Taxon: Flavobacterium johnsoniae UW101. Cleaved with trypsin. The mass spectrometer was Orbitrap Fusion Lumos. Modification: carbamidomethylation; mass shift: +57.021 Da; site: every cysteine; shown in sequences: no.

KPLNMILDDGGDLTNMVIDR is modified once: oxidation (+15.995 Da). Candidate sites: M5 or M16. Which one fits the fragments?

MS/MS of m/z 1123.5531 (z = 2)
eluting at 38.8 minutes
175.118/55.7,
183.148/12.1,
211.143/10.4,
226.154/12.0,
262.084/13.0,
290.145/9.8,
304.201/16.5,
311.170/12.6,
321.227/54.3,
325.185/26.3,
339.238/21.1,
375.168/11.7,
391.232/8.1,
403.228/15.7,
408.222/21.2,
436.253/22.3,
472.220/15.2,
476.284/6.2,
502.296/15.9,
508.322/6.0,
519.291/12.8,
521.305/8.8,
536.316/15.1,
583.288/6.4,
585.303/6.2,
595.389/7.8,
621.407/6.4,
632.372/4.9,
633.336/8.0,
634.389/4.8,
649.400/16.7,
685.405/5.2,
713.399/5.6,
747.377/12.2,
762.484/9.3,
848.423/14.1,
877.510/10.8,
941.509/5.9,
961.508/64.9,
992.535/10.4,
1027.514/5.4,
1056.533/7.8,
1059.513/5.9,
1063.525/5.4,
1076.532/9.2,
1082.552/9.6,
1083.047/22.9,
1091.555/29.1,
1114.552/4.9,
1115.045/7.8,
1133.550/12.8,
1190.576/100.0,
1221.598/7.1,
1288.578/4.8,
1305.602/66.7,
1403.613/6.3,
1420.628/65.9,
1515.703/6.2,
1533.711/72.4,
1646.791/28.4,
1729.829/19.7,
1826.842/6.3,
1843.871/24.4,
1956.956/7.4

Take y11 at 1190.576, y12 at 1305.602 and y14 at 1533.711: this evidence fits M5 and not M16. The modification is on M5: KPLNM[+15.9949]ILDDGGDLTNMVIDR.

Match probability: 0.99
Marked peaks:
175.118 y1
183.148 int(PL-CO)
211.143 int(PL)
226.154 b2
262.084 int(NM[+15.9949])
290.145 y2
321.227 b3-H2O
325.185 int(PLN)
339.238 b3
375.168 int(LNM[+15.9949])
403.228 y3
436.253 b4-NH3
472.220 int(PLNM[+15.9949])
502.296 y4
536.316 b5-CH4SO
583.288 b5-NH3
585.303 int(PLNM[+15.9949]I)
633.336 y5
649.400 b6-CH4SO
685.405 a6
713.399 b6
747.377 y6
762.484 b7-CH4SO
848.423 y7
877.510 b8-CH4SO
941.509 b8
961.508 y8
992.535 b9-CH4SO
1027.514 y19-CH4SO++
1056.533 b9
1059.513 y19++
1076.532 y9
1091.555 precursor-CH4SO++
1114.552 precursor-H2O++
1115.045 precursor-NH3++
1133.550 y10
1190.576 y11
1221.598 b12-CH4SO
1288.578 y12-NH3
1305.602 y12
1403.613 y13-NH3
1420.628 y13
1515.703 y14-H2O
1533.711 y14
1646.791 y15
1729.829 y16-CH4SO
1826.842 b17-NH3
1843.871 b17
1956.956 b18